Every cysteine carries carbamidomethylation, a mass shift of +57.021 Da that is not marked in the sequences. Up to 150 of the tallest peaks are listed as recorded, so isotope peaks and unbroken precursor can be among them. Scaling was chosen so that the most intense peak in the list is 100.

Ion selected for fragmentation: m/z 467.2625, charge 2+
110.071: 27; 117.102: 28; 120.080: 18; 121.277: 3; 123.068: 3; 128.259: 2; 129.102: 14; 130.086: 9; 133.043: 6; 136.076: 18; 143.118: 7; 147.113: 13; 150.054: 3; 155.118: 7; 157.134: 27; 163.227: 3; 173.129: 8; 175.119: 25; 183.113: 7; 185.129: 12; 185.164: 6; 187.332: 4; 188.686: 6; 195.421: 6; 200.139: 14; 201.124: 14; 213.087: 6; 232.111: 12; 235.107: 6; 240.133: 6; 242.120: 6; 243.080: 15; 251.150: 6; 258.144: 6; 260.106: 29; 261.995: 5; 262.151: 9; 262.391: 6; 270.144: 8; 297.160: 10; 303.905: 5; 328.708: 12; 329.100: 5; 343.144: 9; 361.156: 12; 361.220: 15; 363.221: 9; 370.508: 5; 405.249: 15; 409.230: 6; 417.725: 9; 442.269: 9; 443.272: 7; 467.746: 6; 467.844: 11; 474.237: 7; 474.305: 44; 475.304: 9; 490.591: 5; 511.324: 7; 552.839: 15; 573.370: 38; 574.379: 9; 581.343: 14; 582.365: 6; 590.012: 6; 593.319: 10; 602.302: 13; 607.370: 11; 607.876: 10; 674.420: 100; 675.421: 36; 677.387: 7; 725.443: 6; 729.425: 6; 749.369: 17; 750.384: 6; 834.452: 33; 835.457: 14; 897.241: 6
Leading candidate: VCTVLVSR
Posterior probability: 99%
Theoretical neutral mass: 932.5113 Da; Precursor mass error: -1.0 ppm; Matched intensity: 43%; Order taken from the database: none
Identified fragments: 175.119 y1, 262.151 y2, 361.220 y3, 474.305 y4, 573.370 y5, 674.420 y6, 834.452 y7, 417.725 y7++, 260.106 b2, 361.156 b3, 328.708 y6-H2O++, 343.144 b3-H2O, 232.111 a2, 474.237 int(CTVL), 133.043 Imm-C(cam), 475.304 y4 13C, 574.379 y5 13C, 675.421 y6 13C, 835.457 y7 13C

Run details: Sample conditions: run type: standard. Fragmentation mode: HCD. The sample consists of synthetic peptides.